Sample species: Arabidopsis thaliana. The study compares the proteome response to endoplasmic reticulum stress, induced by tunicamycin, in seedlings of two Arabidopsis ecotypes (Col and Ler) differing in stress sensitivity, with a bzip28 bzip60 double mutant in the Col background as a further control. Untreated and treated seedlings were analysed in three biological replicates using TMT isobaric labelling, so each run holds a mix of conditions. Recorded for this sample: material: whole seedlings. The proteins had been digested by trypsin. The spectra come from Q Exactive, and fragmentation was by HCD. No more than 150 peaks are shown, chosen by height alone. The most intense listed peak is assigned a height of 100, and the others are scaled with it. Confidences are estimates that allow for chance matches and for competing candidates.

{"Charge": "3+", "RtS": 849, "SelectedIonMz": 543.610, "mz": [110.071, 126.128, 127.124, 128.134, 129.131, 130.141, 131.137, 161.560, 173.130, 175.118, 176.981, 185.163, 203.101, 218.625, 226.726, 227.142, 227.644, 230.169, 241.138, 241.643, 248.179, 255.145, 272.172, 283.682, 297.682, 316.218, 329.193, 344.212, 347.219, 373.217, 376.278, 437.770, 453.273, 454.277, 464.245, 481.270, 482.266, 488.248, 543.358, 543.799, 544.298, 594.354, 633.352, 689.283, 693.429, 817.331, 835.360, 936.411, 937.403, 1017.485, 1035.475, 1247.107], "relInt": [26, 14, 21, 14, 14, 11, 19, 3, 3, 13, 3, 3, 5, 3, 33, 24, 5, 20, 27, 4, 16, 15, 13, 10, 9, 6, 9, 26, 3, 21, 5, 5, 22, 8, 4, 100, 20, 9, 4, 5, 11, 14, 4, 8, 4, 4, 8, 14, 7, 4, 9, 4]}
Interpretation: (tmt)-NHIVTEW(diox)DTPR
Match confidence: 90%
Other candidates: none found
PTMs: a TMT 6/10/11-plex tag on the N-terminus and dioxidation on W7
Intensity explained: 76%
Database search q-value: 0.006
Order taken from the database: E6-W7
Assigned peaks: y1 (175.118), y2 (272.172), y3 (373.217), y4 (488.248), y6 (835.360), y7 (936.411), y8 (1035.475), b1 (344.212), b2 (481.270), b2²⁺ (241.138), b3 (594.354), b3²⁺ (297.682), b4 (693.429), b4²⁺ (347.219), y2-NH3 (255.145), y5-NH3 (689.283), y6-H2O (817.331), y8-H2O (1017.485), b2-NH3 (464.245), a1 (316.218), a2 (453.273), imm. H (110.071), cleaved tag (230.169), tag reporter (126.128), tag reporter (127.124), tag reporter (128.134), tag reporter (129.131), tag reporter (130.141), tag reporter (131.137), b2²⁺ iso1 (241.643), a2 iso1 (454.277), b2 iso1 (482.266), y7 iso1 (937.403)